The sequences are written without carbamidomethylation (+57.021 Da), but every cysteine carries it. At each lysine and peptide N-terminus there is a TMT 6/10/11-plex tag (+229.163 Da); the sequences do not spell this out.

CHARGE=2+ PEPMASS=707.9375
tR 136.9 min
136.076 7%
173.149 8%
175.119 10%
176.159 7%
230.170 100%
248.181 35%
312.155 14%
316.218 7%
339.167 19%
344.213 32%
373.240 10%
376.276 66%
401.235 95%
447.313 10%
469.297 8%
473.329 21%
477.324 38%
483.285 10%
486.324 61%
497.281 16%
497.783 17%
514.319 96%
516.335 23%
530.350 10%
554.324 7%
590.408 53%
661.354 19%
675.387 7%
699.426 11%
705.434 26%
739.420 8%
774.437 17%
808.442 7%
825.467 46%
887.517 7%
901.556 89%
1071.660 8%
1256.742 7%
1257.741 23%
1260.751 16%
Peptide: NGLPVDITK - 0.99
PTMs: only the fixed ones
Formula: C58[13C]8H113N13[15N]2O18
Calculated monoisotopic mass: 1413.8597 Da
Matched intensity: 71%
Cleavages seen: 7 of 8
Species: Homo sapiens
Precursor neutral mass: 1413.860 Da
Residues whose order the peaks leave open: P4-V5
Matched peaks: intact tag = 230.17; int(PVD) = 312.16; a1 = 316.22; b1 = 344.21; a2 = 373.24; y1 = 376.28; b2 = 401.24; y2 = 477.32; a3 = 486.32; b3 = 514.32; y3 = 590.41; parent-NH3 2+ = 699.43; y4 = 705.43; b6-NH3 = 808.44; b6 = 825.47; y6 = 901.56; y8 = 1071.66

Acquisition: Organism of origin: Homo sapiens. The sample: material: lung tissue; clinical group: never-smoker lung adenocarcinoma without EGFR or ALK alteration; extract: tryptic peptides, high-pH reversed-phase fraction, global proteome; fraction: 4. Protein cleavage by trypsin. Setup: Q Exactive, HCD.